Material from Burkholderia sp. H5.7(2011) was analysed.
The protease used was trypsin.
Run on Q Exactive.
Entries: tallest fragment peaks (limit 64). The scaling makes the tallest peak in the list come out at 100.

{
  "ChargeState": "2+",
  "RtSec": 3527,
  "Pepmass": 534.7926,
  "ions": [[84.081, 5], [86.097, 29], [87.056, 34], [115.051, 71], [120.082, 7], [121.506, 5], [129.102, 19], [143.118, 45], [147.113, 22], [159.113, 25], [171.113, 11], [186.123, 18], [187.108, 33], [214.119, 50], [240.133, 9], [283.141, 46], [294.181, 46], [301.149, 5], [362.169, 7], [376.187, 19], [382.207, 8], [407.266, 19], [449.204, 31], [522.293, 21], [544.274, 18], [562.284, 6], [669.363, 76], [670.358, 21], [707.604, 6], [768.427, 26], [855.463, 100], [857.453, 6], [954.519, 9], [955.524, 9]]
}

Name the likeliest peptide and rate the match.
* NVSVFDLFK - 99%

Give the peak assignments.
immonium K-NH3 (84.081); immonium L/I (86.097); a1 (87.056); immonium F (120.082); y1-H2O (129.102); y1 (147.113); int VS-CO (159.113); a2 (186.123); int VS (187.108); b2 (214.119); b3-H2O (283.141); y2 (294.181); b3 (301.149); int VFD (362.169); int FDL (376.187); b4-H2O (382.207); y3 (407.266); int SVFD (449.204); y4 (522.293); y5 (669.363); y6 (768.427); y7 (855.463); y8 (954.519); y8 iso1 (955.524)

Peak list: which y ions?
y1, y2, y3, y4, y5, y6, y7 and y8.

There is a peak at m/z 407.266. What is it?
The identity of the m/z 407.266 peak is y3: the last 3 residues (LFK), charge 1+.

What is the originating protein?
L-serine dehydratase (DM43_106, A0AA88Z302, Burkholderia cepacia), residues 2 to 10 (not unique: other genes encoding it, 8).